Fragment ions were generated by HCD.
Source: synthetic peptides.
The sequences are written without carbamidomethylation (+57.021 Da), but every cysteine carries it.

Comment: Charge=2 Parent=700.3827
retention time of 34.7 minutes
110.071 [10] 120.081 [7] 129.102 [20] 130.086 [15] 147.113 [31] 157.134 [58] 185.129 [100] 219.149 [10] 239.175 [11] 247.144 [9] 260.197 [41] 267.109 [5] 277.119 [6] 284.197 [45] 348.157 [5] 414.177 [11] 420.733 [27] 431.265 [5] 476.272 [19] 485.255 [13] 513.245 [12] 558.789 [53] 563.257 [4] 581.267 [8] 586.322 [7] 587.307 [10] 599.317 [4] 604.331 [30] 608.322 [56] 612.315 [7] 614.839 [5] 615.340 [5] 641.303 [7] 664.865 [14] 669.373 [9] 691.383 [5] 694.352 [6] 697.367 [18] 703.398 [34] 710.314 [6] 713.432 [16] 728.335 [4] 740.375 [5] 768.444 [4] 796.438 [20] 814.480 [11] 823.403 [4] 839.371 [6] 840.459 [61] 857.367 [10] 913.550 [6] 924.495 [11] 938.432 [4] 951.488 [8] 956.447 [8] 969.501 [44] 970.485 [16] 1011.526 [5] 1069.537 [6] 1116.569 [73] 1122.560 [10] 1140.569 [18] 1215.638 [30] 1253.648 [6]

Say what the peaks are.
147.113 y1, 260.197 y2, 476.272 y4, 604.331 y5, 703.398 y6, 840.459 y7, 420.733 y7++, 969.501 y8, 485.255 y8++, 1116.569 y9, 558.789 y9++, 1215.638 y10, 608.322 y10++, 664.865 y11++, 185.129 b2, 284.197 b3, 431.265 b4, 697.367 b6, 796.438 b7, 924.495 b8, 1011.526 b9, 1140.569 b10, 1253.648 b11, 129.102 y1-H2O, 130.086 y1-NH3, 586.322 y5-H2O, 587.307 y5-NH3, 951.488 y8-H2O, 599.317 y10-H2O++, 1122.560 b10-H2O, 157.134 a2, 669.373 a6, 768.444 a7, 691.383 parent-H2O++, 219.149 internal VF-CO, 247.144 internal VF, 267.109 internal EH, 277.119 internal FE, 414.177 internal FEH, 513.245 internal VFEH, 110.071 imm. H, 120.081 imm. F

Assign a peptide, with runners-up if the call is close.
ALVFEHVQSELK (0.99)

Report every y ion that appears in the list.
y1, y2, y4, y5, y6, y7, y8, y9, y10 and y11.

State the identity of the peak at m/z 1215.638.
m/z 1215.638 represents y10, namely the last 10 residues (VFEHVQSELK), charge 1+.